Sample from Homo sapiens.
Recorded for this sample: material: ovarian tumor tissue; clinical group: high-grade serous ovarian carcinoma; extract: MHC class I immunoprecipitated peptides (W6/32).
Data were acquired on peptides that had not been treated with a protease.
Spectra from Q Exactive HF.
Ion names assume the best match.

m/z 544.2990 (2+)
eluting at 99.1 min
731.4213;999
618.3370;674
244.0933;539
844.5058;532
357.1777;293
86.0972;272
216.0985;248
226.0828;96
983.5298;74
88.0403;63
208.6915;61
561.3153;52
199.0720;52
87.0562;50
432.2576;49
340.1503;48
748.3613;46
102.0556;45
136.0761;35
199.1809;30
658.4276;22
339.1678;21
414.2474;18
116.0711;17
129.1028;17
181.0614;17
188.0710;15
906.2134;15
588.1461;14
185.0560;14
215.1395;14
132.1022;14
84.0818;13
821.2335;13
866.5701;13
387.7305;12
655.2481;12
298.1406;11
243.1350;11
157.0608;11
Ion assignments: 561.3153 y4, 618.3370 y5 +G, 731.4213 y6 +L, 844.5058 y7 +I, 244.0933 b2 +NE, 357.1777 b3 +I, 414.2474 y7-NH3++, 226.0828 b2-H2O, 339.1678 b3-H2O, 340.1503 b3-NH3, 87.0562 a1, 216.0985 a2, 215.1395 EI-CO internal, 243.1350 EI internal, 86.0972 Imm-L/I, 102.0556 Imm-E
Peptide candidates:
- NEILGSLRW	confident, 99%
Chemical formula: C49H78N14O14
Calculated monoisotopic mass: 1086.5822 Da
Intensity explained: 86%
Bonds covered: 4 of 8
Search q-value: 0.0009
From protein: Midasin (MDN1, Q9NU22)
Residues whose order the peaks leave open: N1-E2, S6-W9